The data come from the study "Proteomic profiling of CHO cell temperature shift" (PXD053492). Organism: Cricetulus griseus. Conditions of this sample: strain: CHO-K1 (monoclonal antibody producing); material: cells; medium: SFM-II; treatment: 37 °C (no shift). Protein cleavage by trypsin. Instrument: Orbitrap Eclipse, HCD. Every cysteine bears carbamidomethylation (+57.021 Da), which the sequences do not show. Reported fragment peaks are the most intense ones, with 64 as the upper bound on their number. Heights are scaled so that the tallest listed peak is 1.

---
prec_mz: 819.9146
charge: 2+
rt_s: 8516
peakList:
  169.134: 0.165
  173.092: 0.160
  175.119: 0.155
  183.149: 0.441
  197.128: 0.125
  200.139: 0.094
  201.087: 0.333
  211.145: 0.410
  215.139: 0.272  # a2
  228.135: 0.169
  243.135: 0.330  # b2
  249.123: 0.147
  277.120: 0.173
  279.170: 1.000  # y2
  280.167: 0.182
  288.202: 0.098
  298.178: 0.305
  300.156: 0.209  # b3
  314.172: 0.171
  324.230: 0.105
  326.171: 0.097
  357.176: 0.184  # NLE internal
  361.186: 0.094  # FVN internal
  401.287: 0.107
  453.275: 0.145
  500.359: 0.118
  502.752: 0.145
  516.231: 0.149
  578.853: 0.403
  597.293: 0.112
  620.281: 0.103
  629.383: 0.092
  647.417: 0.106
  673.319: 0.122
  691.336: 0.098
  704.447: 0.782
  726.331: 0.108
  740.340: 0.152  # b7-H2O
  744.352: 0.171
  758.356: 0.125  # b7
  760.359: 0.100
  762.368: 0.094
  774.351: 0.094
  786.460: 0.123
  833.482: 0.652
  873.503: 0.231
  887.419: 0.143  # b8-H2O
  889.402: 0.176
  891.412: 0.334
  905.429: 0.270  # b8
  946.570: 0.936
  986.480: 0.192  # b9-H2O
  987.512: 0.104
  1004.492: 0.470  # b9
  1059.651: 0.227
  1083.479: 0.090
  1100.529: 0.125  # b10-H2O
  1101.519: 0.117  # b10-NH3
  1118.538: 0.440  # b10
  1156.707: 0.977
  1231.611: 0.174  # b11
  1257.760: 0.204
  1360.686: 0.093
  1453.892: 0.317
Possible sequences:
1. IEGLTDEFVNLEFL | 99%
Modifications: none
Molecular formula: C76H115N15O25
Theoretical neutral mass: 1637.8189 Da
Share of listed intensity explained: 28%
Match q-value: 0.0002
Specificity: one end was not made by the enzyme
Order taken from the database: I1-E2, L4-E7, F13-L14